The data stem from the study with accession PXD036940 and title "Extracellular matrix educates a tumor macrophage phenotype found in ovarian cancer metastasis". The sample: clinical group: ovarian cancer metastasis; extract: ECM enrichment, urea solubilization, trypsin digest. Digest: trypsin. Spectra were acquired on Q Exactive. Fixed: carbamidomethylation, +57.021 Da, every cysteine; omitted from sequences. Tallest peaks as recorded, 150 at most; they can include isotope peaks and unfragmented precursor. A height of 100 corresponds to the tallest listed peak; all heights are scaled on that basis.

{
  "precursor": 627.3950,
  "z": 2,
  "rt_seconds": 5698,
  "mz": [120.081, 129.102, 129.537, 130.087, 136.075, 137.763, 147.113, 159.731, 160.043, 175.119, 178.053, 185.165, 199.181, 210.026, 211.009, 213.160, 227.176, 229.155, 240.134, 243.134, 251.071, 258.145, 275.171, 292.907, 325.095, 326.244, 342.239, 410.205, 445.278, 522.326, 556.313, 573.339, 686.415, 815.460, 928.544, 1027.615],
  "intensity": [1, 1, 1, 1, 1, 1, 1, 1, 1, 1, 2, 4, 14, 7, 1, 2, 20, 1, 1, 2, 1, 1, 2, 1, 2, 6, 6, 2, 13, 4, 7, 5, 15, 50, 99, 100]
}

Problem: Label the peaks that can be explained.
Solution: 1027.615 y9, 928.544 y8, 815.460 y7, 227.176 b2, 686.415 y6, 199.181 a2, 445.278 y4, 556.313 y5-NH3, 326.244 b3, 573.339 y5, 185.165 internal LV-CO, 213.160 internal LV, 243.134 internal LE, 275.171 y2, 258.145 y2-NH3, 147.113 y1, 129.102 y1-H2O, 130.087 y1-NH3

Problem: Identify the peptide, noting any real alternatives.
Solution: LLVLELQGLQK
Chance of being right: 99%
Other candidates: nothing close

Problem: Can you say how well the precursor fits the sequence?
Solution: m/z calculated: 627.3950. Resulting error: 0.0 ppm.

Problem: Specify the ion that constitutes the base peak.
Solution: The annotation at m/z 1027.615 is y9, which stands for the last 9 residues (VLELQGLQK), charge 1+.

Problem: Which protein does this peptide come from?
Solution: Neutral alpha-glucosidase AB (GANAB, Q14697), residues 86 to 96.

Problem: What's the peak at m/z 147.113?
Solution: At m/z 147.113 the ion is y1, which denotes the last residue (K), charge 1+.